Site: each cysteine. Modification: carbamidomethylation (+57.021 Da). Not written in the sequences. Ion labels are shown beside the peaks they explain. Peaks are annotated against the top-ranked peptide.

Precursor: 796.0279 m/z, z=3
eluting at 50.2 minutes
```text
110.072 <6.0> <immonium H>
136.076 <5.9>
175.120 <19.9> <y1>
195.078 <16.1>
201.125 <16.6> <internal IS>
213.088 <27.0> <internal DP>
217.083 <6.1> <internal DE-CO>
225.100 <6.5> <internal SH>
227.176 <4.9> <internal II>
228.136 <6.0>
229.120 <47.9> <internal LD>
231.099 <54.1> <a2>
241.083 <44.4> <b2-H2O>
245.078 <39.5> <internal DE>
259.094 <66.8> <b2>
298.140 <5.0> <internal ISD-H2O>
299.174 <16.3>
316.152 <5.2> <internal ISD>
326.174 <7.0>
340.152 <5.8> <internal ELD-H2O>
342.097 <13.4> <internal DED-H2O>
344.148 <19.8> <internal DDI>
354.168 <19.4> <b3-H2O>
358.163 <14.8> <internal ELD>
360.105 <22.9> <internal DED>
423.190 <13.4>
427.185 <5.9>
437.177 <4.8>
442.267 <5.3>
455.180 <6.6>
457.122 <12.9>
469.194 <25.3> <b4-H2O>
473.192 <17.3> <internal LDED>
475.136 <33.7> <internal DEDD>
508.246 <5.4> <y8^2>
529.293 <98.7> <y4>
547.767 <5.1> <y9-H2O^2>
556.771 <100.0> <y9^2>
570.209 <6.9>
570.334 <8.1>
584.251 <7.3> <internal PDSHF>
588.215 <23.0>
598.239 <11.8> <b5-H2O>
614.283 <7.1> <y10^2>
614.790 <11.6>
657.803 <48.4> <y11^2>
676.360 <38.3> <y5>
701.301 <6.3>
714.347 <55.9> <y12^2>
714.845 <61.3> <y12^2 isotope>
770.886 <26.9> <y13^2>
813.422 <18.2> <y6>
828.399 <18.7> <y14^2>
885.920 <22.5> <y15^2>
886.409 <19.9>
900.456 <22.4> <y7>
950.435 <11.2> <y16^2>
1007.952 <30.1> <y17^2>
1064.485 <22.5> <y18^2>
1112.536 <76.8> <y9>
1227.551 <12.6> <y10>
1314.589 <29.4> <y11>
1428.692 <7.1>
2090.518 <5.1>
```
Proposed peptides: {"EELDEDDIISDPDSHFPAWR": "very strong"}
PTMs: none
Chemical formula: C104H148N26O39
Theoretical neutral mass: 2385.0397 Da
Explained intensity: 87%
From protein: Putative RNA polymerase II subunit B1 CTD phosphatase RPAP2 (RPAP2, Q8IXW5)
Taxon: Homo sapiens
Order taken from the database: P17-W19

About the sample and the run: The sample was sourced from Homo sapiens. Enzyme: trypsin. Fragmentation method: HCD.